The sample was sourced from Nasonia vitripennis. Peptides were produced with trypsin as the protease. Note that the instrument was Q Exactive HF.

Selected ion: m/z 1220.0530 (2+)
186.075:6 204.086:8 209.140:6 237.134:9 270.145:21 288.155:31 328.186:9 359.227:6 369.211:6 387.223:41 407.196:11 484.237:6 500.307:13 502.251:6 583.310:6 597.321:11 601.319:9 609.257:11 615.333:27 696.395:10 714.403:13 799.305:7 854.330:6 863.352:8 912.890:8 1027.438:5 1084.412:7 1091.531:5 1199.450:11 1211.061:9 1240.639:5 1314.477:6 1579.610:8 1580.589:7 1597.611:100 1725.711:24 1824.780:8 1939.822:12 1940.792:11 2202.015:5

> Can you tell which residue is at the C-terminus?
K, that is, lysine.

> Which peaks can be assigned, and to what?
- 1597.611: y13
- 387.223: b4
- 288.155: b3
- 615.333: b6
- 1725.711: y14
- 270.145: b3-H2O
- 714.403: b7
- 500.307: b5
- 1939.822: y16
- 609.257: y5
- 407.196: y3
- 1199.450: y10
- 597.321: b6-H2O
- 696.395: b7-H2O
- 1211.061: parent-H2O²⁺
- 328.186: VID internal
- 863.352: y14²⁺
- 1579.610: y13-H2O
- 1824.780: y15
- 912.890: y15²⁺
- 799.305: y13²⁺
- 1084.412: y9
- 1580.589: y13-NH3
- 359.227: a4
- 854.330: y7
- 369.211: b4-H2O
- 1314.477: y11
- 1240.639: b11

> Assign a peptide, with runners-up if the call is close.
SSIVIDVKPWDDETNMSDMEK
Certainty: near certain, 99%
Alternatives: none

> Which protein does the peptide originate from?
Elongation factor 1-beta (A0A7M7G5E6), residues 133 to 153.

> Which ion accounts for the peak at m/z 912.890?
For m/z 912.890, the assignment is y15²⁺: the last 15 residues (VKPWDDETNMSDMEK), charge 2+.

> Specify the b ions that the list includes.
b3, b4, b5, b6, b7 and b11.